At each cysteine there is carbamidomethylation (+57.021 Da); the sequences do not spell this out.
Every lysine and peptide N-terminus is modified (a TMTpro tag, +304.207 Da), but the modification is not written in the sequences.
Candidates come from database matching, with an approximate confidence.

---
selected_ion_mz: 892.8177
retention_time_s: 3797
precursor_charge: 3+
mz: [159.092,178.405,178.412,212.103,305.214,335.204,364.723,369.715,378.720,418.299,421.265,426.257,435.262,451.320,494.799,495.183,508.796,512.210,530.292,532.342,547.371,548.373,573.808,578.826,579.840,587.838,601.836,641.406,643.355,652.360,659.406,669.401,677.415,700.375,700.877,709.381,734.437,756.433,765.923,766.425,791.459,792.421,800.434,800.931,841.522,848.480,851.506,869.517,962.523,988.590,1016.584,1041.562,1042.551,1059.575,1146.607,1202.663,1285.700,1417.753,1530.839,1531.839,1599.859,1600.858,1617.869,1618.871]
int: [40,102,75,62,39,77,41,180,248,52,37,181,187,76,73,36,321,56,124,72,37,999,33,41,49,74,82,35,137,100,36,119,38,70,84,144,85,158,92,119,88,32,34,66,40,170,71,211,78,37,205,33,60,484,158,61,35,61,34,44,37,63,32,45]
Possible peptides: {"INHSIFWTNLSPNGGGEPK": "99%"}
Mods: only the fixed ones
Formula: C109[13C]14H188N28[15N]4O34
Monoisotopic mass: 2675.4317 Da
Precursor error: -0.2 ppm
Matched intensity: 91%
Backbone bonds with an ion: 18 of 18
Protein: Superoxide dismutase [Mn], mitochondrial (SOD2, P04179)
Neutral mass: 2675.431 Da
Specificity: one end was not made by the enzyme
Peak annotations:
m/z 159.09: immonium W
m/z 212.10: int. PN
m/z 305.21: tag ion
m/z 335.20: b3^2
m/z 369.72: b4-H2O^2
m/z 378.72: b4^2
m/z 418.30: b1
m/z 426.26: b5-H2O^2
m/z 435.26: b5^2
m/z 451.32: y1
m/z 508.80: b6^2
m/z 512.21: int. PNGGGE
m/z 530.29: y8^2
m/z 532.34: b2
m/z 548.37: y2
m/z 573.81: y9^2
m/z 601.84: b7^2
m/z 641.41: a3
m/z 643.36: b8-H2O^2
m/z 652.36: b8^2
m/z 659.41: y3-H2O
m/z 669.40: b3
m/z 677.42: y3
m/z 700.38: b9-H2O^2
m/z 700.88: b9-H2O^2 iso1
m/z 709.38: b9^2
m/z 734.44: y4
m/z 756.43: b4
m/z 765.92: b10^2
m/z 766.43: b10^2 iso1
m/z 791.46: y5
m/z 800.43: b11-H2O^2
m/z 800.93: b11-NH3^2
m/z 841.52: a5
m/z 848.48: y6
m/z 851.51: b5-H2O
m/z 869.52: b5
m/z 962.52: y7
m/z 988.59: a6
m/z 1016.58: b6
m/z 1041.56: y8-H2O
m/z 1042.55: y8-NH3
m/z 1059.58: y8
m/z 1146.61: y9
m/z 1202.66: b7
m/z 1285.70: b8-H2O
m/z 1417.75: b9
m/z 1530.84: b10
m/z 1531.84: b10 iso1
m/z 1599.86: b11-H2O
m/z 1600.86: b11-NH3
m/z 1617.87: b11
m/z 1618.87: b11 iso1

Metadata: Material from Homo sapiens was analysed. Sample conditions: strain: HCT116; material: cell lysate; extract: soluble fraction after 48-58 °C heat gradient; multiplexed treatments: water control, O-acetyl-ADP-ribose, ADP-ribose, nicotinamide, NAD, AMP (1 mM each). The proteins underwent trypsin digestion. MS/MS on Orbitrap Fusion Lumos, fragmentation by HCD.